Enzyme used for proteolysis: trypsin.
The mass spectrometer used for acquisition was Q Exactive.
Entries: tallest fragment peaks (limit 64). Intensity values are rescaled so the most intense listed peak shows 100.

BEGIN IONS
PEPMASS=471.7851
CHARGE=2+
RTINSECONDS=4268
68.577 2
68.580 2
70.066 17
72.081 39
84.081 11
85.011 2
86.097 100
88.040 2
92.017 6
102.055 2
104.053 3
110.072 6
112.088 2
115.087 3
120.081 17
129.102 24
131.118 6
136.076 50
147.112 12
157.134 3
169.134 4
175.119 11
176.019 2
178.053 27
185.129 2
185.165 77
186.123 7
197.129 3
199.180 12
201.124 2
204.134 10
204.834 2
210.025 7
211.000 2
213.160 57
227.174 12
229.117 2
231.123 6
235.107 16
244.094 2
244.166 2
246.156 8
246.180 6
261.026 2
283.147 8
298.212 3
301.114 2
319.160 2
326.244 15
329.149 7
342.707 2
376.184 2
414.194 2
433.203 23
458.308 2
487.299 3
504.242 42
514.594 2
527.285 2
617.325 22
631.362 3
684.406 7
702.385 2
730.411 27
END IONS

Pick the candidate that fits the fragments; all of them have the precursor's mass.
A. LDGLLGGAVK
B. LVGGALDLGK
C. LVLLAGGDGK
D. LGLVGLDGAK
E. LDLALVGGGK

Candidate C. The b and y ions that match come to 3 for A, 4 for B, 10 for C, 1 for D and 3 for E.

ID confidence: almost certain
Fragment ions: 72.081 [imm(V)]; 84.081 [imm(K-NH3)]; 86.097 [imm(L/I)]; 88.040 [imm(D)]; 129.102 [y_1-H2O]; 147.112 [y_1]; 157.134 [int. LA-CO]; 185.129 [int. LA]; 185.165 [a_2]; 186.123 [y_2-H2O]; 199.180 [int. LL-CO]; 204.134 [y_2]; 213.160 [b_2]; 227.174 [int. LL]; 298.212 [int. LLA]; 301.114 [int. AGGD]; 319.160 [y_3]; 326.244 [b_3]; 376.184 [y_4]; 433.203 [y_5]; 504.242 [y_6]; 617.325 [y_7]; 730.411 [y_8]